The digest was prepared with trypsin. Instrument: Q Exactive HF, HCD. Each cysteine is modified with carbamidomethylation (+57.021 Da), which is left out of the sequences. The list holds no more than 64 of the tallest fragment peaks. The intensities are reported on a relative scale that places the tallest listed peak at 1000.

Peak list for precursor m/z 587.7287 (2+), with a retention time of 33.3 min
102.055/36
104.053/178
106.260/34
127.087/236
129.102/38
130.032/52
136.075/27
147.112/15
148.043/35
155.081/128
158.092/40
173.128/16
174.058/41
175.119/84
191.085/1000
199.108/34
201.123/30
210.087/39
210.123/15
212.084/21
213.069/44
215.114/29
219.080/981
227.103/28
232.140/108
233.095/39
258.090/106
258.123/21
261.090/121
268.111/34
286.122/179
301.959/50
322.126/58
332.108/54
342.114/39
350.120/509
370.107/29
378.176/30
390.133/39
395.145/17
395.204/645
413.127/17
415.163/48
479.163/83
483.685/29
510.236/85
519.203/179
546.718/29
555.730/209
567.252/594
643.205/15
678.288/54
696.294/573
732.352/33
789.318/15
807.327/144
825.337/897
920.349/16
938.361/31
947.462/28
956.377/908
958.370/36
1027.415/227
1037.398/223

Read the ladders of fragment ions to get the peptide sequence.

Precursor m/z 587.7287, charge 2+, neutral mass 1173.443 Da.

y series read C-terminus first; origin at water plus a proton (19.018):
y1 175.119: +156.101 = R
y2 232.140: +57.021 = G
y3 395.204: +163.064 = Y
y4 510.236: +115.032 = D
y5 567.252: +57.016 = G
y6 696.294: +129.042 = E
y7 825.337: +129.043 = E
y8 956.377: +131.040 = M
y9 1027.415: +71.038 = A
Final y -> MH+: 147.04 = M(+15.99)

b fragments, read from the N-terminus, starting with one proton (1.007):
b2 219.080: +218.073 = a gap, perhaps A + M(+15.99), or M + S
b3 350.120: +131.040 = M
b4 479.163: +129.043 = E

So the match is M[+15.9949]AMEEGDYGR, and its mass works out to 1173.443 Da.

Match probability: 99%
Explained peaks:
102.055,immonium E
104.053,immonium M
136.075,immonium Y
155.081,b2-CH4SO
158.092,y1-NH3
175.119,y1
191.085,a2
215.114,y2-NH3
219.080,b2
232.140,y2
233.095,internal ME-CO
261.090,internal ME
286.122,b3-CH4SO
322.126,a3
332.108,b3-H2O
350.120,b3
378.176,y3-NH3
390.133,internal MEE
395.204,y3
415.163,b4-CH4SO
479.163,b4
510.236,y4
555.730,p-CH4SO++
567.252,y5
678.288,y6-H2O
696.294,y6
807.327,y7-H2O
825.337,y7
938.361,y8-H2O
956.377,y8
1027.415,y9